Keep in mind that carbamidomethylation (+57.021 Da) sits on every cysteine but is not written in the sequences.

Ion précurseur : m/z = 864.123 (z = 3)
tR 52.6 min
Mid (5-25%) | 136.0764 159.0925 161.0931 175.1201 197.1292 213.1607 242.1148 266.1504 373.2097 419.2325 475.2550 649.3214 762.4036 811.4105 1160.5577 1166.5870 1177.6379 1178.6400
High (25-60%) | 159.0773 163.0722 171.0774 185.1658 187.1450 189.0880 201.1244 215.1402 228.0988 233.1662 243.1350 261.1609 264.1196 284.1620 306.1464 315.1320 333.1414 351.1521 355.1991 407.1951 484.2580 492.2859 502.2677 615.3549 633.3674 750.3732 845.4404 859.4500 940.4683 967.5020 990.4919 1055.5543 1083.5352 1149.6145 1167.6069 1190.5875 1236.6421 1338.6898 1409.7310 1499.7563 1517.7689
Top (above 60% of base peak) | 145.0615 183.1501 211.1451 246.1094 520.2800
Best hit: LTSAFIETPIPLFTQSHGVSLSTGS (90%)
Formula: C117H184N28O38
Intensity explained: 65%
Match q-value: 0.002
Taxon: Homo sapiens
Specificity: one end was not made by the enzyme
Stretches of unproven order: L1-T2, S3-A4, T8-I10, P11-F13, T14-L21, G24-S25
Fragment ions: 163.0722 = y2, 264.1196 = y3, 351.1521 = y4, 1160.5577 = y12, 1517.7689 = y15, 215.1402 = b2, 373.2097 = b4, 520.2800 = b5, 633.3674 = b6, 762.4036 = b7, 145.0615 = y2-18, 246.1094 = y3-18, 333.1414 = y4-18, 1499.7563 = y15-18, 750.3732 = y15-18(2+), 197.1292 = b2-18, 284.1620 = b3-18, 355.1991 = b4-18, 502.2677 = b5-18, 615.3549 = b6-18, 845.4404 = b8-18, 1055.5543 = b20-17(2+), 187.1450 = a2, 492.2859 = a5, 159.0773 = int(SA), 161.0931 = int(TS-28), 171.0774 = int(TS-18), 183.1501 = int(PI-28), 189.0880 = int(TS), 201.1244 = int(SL), 211.1451 = int(PI), 233.1662 = int(FI-28), 243.1350 = int(IE), 261.1609 = int(FI), 306.1464 = int(SAF), 407.1951 = int(TSAF), 419.2325 = int(SAFI)

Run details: Sample species: Homo sapiens. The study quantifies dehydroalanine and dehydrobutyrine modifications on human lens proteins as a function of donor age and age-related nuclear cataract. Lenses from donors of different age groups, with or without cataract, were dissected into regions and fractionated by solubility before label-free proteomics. Conditions of this sample: material: lens fiber cells; extract: urea-insoluble fraction; lens region: outer nucleus. Cleavage enzyme: trypsin. The instrument was Q Exactive, and the fragmentation method was HCD.